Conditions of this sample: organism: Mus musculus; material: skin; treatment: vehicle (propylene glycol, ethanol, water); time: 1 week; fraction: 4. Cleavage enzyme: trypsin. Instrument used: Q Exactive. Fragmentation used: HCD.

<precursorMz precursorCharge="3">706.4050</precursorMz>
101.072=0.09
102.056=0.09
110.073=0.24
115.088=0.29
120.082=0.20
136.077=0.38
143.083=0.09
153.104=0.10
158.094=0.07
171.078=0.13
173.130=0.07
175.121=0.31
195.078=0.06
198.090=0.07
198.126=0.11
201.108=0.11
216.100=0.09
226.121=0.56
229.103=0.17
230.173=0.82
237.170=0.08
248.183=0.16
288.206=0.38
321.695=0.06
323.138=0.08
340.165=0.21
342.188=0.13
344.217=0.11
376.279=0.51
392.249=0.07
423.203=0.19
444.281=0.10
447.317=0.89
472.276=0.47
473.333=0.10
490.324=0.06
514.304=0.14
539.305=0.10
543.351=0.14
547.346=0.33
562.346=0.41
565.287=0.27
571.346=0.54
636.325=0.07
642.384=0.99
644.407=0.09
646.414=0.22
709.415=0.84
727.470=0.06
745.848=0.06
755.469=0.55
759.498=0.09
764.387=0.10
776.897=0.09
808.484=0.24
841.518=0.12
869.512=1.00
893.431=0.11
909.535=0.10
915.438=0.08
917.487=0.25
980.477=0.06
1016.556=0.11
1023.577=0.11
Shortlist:
- [TMT6plex]-NQVALNPQNTVFDAK[TMT6plex] | high
Monoisotopic mass: 2116.1682 Da | Intensity explained: 62% | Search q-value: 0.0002
Peak identities: 101.072 immonium Q; 120.082 immonium F; 198.090 NT-18 internal; 198.126 PQ-28 internal; 216.100 NT internal; 226.121 PQ internal; 230.173 intact tag; 340.165 NPQ internal; 344.217 b(1); 376.279 y(1); 444.281 a(2); 447.317 y(2); 472.276 b(2); 543.351 a(3); 562.346 y(3); 571.346 b(3); 642.384 b(4); 709.415 y(4); 727.470 a(5); 755.469 b(5); 808.484 y(5); 841.518 a(6); 869.512 b(6); 909.535 y(6); 1023.577 y(7)